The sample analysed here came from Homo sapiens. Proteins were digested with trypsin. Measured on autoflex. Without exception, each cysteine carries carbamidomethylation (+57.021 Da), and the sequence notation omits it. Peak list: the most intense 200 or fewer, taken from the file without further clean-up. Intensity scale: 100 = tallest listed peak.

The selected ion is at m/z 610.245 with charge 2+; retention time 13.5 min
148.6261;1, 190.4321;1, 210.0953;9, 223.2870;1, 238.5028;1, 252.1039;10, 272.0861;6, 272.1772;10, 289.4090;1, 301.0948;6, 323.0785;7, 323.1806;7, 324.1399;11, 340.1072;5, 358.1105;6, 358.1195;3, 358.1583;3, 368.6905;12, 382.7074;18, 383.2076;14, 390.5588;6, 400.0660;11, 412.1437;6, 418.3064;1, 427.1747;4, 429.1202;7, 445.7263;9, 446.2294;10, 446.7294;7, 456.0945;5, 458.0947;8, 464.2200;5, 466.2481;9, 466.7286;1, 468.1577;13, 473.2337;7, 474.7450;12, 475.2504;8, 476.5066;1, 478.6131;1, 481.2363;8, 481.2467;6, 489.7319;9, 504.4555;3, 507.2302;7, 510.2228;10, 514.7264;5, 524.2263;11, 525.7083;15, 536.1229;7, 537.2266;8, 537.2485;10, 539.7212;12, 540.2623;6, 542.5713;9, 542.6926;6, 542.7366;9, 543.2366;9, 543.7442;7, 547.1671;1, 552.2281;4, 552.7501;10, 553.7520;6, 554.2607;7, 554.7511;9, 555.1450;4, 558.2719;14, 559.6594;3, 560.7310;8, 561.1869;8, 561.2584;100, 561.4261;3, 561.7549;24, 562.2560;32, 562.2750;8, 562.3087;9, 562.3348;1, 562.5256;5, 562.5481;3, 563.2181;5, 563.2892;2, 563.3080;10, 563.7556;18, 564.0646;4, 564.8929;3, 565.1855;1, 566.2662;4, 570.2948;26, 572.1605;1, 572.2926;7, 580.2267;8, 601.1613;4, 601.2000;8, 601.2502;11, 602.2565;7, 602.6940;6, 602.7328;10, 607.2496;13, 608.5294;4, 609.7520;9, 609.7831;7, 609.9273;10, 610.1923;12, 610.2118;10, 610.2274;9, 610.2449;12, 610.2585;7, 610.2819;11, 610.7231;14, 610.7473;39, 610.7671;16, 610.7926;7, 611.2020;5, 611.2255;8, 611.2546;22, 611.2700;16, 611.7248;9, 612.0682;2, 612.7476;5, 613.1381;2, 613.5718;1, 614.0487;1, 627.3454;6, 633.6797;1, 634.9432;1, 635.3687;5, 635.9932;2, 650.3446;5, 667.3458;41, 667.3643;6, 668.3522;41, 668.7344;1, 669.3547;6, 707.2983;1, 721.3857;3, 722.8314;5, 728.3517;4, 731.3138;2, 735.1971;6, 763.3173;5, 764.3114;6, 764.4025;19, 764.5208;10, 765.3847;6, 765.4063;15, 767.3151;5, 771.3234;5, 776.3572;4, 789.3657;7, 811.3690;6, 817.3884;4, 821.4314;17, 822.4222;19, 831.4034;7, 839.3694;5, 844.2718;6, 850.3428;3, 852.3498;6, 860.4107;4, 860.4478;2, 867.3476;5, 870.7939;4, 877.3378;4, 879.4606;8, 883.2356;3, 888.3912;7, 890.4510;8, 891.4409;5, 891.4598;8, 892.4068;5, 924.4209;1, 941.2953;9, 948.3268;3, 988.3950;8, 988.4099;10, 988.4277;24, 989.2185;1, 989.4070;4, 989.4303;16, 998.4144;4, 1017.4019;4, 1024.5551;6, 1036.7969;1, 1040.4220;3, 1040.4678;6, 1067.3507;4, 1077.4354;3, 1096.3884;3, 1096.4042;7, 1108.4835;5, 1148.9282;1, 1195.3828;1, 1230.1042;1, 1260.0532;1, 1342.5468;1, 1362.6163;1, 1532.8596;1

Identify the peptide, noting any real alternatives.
{"CAS[+79.9663]GPPPNSPR": "firm, 99%"}

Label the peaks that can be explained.
301.0948 -> b3-98; 358.1195 -> b4-98; 382.7074 -> y7^2; 383.2076 -> y7^2 iso1; 445.7263 -> y9-98^2; 446.2294 -> y9-98^2 iso1; 446.7294 -> y9-98^2 iso2; 456.0945 -> b4; 481.2467 -> y10-98^2; 552.2281 -> b6-98; 561.2584 -> precursor-98^2; 561.7549 -> precursor-98^2 iso1; 562.2560 -> precursor-98^2 iso2; 570.2948 -> y5; 601.2502 -> precursor-18^2; 610.2449 -> precursor^2; 667.3458 -> y6; 763.3173 -> b8-98; 764.4025 -> y7; 765.4063 -> y7 iso1; 821.4314 -> y8; 844.2718 -> b8-17; 850.3428 -> b9-98; 890.4510 -> y9-98; 891.4598 -> y9-98 iso1; 948.3268 -> b9; 988.4277 -> y9; 989.4303 -> y9 iso1